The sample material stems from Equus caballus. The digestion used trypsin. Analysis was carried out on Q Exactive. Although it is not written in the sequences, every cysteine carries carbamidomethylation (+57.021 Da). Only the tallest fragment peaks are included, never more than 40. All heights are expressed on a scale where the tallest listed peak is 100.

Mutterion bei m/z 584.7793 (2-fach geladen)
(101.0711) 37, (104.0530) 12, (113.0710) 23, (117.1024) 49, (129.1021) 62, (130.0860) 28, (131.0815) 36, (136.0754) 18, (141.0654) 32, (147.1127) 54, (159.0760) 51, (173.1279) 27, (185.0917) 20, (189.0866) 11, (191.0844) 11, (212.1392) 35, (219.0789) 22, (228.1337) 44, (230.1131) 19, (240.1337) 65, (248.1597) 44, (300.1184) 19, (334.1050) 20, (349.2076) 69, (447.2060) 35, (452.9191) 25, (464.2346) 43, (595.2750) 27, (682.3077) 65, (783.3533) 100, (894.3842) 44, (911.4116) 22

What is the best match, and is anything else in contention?
GTVQTSMDTTK
P(correct): 99%

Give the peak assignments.
101.0711 is Q immonium; 104.0530 is M immonium; 129.1021 is y1-H2O; 130.0860 is y1-NH3; 131.0815 is a2; 141.0654 is b2-H2O; 147.1127 is y1; 159.0760 is b2; 189.0866 is TS internal; 191.0844 is SM-CO internal; 219.0789 is SM internal; 228.1337 is VQ internal; 230.1131 is QT internal; 240.1337 is b3-H2O; 248.1597 is y2; 334.1050 is SMD internal; 349.2076 is y3; 447.2060 is y4-NH3; 464.2346 is y4; 595.2750 is y5; 682.3077 is y6; 783.3533 is y7; 894.3842 is y8-NH3; 911.4116 is y8